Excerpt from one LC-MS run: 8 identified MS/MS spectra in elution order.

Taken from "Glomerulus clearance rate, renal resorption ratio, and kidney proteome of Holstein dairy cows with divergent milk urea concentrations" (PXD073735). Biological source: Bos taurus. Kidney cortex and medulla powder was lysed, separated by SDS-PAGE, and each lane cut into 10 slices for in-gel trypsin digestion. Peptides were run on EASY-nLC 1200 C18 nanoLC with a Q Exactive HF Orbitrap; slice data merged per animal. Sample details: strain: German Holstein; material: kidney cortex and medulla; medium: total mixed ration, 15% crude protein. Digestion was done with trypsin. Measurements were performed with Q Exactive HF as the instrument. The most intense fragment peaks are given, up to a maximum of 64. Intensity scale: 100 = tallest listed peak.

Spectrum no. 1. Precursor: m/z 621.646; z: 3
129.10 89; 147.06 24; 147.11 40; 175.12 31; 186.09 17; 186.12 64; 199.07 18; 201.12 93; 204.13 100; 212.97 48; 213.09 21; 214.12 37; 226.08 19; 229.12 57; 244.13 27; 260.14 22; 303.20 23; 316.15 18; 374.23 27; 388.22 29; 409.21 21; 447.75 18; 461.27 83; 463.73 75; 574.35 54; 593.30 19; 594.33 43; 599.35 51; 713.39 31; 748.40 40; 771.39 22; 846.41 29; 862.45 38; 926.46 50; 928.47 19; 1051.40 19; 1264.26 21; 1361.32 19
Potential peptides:
  TKENINATENC[Propionamide]ISAVGK, 99%
PTMs: propionamide on C11
Backbone bonds with an ion: 9 of 16
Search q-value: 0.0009
Fragment matches:
129.10	y1-H2O
147.11	y1
186.12	y2-H2O
204.13	y2
303.20	y3
374.23	y4
461.27	y5
574.35	y6
748.40	y7
771.39	b7
862.45	y8

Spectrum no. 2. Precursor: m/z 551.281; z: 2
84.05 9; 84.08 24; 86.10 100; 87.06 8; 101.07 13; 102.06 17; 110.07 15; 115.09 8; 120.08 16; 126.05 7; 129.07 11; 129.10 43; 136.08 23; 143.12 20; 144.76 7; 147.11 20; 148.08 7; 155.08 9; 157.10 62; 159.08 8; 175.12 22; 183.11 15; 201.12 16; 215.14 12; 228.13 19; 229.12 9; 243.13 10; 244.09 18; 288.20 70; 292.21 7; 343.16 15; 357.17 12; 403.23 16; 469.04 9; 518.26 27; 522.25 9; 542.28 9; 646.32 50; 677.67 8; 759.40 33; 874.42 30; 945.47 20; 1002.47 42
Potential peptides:
  VGADLQDDIR, 99%
PTMs: none
Backbone bonds with an ion: 8 of 9
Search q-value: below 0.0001
Fragment matches:
84.05	imm Q-NH3
86.10	imm L/I
101.07	imm Q
129.07	int GA
129.10	a2
157.10	b2
175.12	y1
228.13	b3
244.09	int QD
288.20	y2
343.16	b4
357.17	int DLQ
403.23	y3
518.26	y4
542.28	p-H2O²⁺
646.32	y5
759.40	y6
874.42	y7
945.47	y8

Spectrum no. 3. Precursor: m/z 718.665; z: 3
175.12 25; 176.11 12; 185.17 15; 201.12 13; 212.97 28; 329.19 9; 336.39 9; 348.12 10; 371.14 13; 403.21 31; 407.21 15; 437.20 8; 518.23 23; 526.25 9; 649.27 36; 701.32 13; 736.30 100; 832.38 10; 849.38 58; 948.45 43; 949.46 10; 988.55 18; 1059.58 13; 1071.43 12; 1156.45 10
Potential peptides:
  EMQSQISDTSVVLSMDNNR, 90%
PTMs: none
Backbone bonds with an ion: 7 of 18
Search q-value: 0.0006
Fragment matches:
175.12	y1
201.12	int IS
371.14	b3-H2O
403.21	y3
518.23	y4
649.27	y5
736.30	y6
849.38	y7
948.45	y8

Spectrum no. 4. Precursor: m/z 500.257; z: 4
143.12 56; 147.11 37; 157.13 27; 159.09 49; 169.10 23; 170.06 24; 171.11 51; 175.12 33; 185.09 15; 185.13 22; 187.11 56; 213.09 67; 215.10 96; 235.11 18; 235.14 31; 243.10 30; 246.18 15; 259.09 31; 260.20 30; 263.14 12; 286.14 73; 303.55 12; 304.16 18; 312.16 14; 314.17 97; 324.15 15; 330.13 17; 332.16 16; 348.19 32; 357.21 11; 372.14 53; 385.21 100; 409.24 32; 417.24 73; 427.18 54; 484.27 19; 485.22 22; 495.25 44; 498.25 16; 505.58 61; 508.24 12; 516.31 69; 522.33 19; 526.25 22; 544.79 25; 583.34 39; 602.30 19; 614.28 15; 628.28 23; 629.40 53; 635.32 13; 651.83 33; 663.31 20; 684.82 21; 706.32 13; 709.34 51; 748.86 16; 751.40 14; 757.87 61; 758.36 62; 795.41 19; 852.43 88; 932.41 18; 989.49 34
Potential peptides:
  VDVAVPDVDVHGPDWHLK, 99%
PTMs: none
Backbone bonds with an ion: 13 of 17
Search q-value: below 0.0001
Fragment matches:
143.12	int VA-CO
147.11	y1
159.09	imm W
171.11	int VA
185.09	int PD-CO
187.11	a2
213.09	int PD
215.10	b2
260.20	y2
286.14	int DVA
312.16	int VPD
314.17	b3
324.15	int WH
330.13	int DVD
357.21	a4
385.21	b4
427.18	int PDVD
484.27	b5
495.25	y8²⁺
505.58	y13³⁺
526.25	int PDVDV
544.79	y9²⁺
583.34	y4
602.30	b12²⁺
651.83	y11²⁺
709.34	y12²⁺
748.86	y13-H2O²⁺
757.87	y13²⁺
852.43	y7
989.49	y8

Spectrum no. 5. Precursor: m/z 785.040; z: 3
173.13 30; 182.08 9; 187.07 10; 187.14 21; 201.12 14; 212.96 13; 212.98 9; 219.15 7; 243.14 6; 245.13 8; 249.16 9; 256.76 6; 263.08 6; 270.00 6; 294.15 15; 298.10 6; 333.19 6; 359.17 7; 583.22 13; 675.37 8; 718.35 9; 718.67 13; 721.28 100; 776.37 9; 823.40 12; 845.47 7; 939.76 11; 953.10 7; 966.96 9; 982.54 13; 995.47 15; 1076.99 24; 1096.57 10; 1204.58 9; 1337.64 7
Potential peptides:
  TVYGGGC[Propionamide]SEMLMAHAVTQLASR, 90%
PTMs: propionamide on C7
Backbone bonds with an ion: 7 of 21
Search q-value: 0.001
Fragment matches:
173.13	a2
201.12	b2
333.19	y3
675.37	y6
845.47	y8
966.96	y18²⁺
982.54	y9
995.47	y19²⁺
1076.99	y20²⁺

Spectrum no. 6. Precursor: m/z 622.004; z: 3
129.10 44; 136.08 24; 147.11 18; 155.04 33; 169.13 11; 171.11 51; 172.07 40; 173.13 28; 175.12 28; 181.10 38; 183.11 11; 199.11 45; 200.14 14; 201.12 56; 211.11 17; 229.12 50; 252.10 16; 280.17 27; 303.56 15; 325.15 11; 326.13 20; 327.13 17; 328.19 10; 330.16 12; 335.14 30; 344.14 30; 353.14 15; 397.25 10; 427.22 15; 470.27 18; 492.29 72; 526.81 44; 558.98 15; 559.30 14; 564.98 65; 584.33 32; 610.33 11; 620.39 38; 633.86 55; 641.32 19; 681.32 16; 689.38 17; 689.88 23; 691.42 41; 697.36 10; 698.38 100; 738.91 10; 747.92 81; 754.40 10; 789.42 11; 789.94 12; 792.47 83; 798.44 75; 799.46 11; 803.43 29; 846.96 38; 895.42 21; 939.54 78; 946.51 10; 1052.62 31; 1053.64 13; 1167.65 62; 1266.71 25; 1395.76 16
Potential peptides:
  GNPTVEVDLFTAKGLFR, 99%
PTMs: none
Backbone bonds with an ion: 13 of 16
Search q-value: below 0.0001
Fragment matches:
155.04	b2-NH3
171.11	int GL
172.07	b2
173.13	int TV-CO
175.12	y1
181.10	int PT-H2O
183.11	int TV-H2O
199.11	int PT
200.14	int AK
201.12	int TV
211.11	int VE-H2O
229.12	int VE
252.10	b3-NH3
326.13	int EVD-H2O
328.19	int VEV
330.16	int TVE
344.14	int EVD
353.14	b4-NH3
427.22	int PTVE
470.27	y8²⁺
492.29	y4
526.81	y9²⁺
564.98	y15³⁺
584.33	y10²⁺
620.39	y5
633.86	y11²⁺
641.32	int PTVEVD
689.38	y12-H2O²⁺
689.88	y12-H2O²⁺+i
691.42	y6
698.38	y12²⁺
738.91	y13-H2O²⁺
747.92	y13²⁺
789.94	y14-NH3²⁺
792.47	y7
798.44	y14²⁺
846.96	y15²⁺
939.54	y8
1052.62	y9
1167.65	y10
1266.71	y11
1395.76	y12

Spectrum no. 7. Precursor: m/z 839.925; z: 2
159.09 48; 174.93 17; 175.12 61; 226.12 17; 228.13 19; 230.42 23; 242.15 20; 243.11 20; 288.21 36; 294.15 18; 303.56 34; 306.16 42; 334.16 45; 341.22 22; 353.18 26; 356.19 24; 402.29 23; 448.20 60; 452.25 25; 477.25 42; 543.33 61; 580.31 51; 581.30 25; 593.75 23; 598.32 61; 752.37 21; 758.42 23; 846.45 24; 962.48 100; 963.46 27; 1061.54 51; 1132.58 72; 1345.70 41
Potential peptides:
  WFNVAVGSTC[Propionamide]PWLK, 90%
PTMs: propionamide on C10
Backbone bonds with an ion: 6 of 13
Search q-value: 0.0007
Fragment matches:
159.09	imm W
228.13	int AVG
306.16	a2
334.16	b2
448.20	b3
543.33	y4
962.48	b9
1061.54	y9
1132.58	y10
1345.70	y12

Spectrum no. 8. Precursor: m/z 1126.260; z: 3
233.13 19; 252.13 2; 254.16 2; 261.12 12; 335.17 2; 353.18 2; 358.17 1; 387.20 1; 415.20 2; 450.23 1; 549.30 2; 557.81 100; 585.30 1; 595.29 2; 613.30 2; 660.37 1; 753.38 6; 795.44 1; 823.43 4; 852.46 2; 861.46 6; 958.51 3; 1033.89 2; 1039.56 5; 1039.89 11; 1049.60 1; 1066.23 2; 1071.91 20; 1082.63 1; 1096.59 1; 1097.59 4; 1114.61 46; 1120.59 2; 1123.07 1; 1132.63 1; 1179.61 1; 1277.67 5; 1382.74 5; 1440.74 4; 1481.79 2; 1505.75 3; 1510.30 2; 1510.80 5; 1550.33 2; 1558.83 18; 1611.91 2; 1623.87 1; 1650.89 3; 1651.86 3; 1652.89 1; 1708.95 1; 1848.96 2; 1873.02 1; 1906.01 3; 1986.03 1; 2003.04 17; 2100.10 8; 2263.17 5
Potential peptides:
  YPPGPTPLPVLGNLLQVDFEDPRPSFNQLR, 90%
PTMs: none
Backbone bonds with an ion: 11 of 29
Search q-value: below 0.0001
Fragment matches:
233.13	a2
252.13	int PPG
254.16	int PR
261.12	b2
353.18	int PGPT
358.17	b3
387.20	a4
415.20	b4
450.23	int PPGPT
549.30	y9-NH3²⁺
557.81	y9²⁺
585.30	a6
595.29	b6-H2O
613.30	b6
753.38	y12²⁺
795.44	a8
823.43	b8
861.46	y7
1039.56	y28³⁺
1039.89	y28³⁺+i
1071.91	y29³⁺
1096.59	y9-H2O
1097.59	y9-NH3
1114.61	y9
1120.59	p-NH3³⁺
1123.07	y19²⁺
1132.63	b11
1179.61	y20²⁺
1277.67	y22²⁺
1382.74	y24²⁺
1481.79	y26²⁺
1505.75	y12
1510.30	y27²⁺
1510.80	y27²⁺+i
1550.33	y28-NH3²⁺
1558.83	y28²⁺
2263.17	b21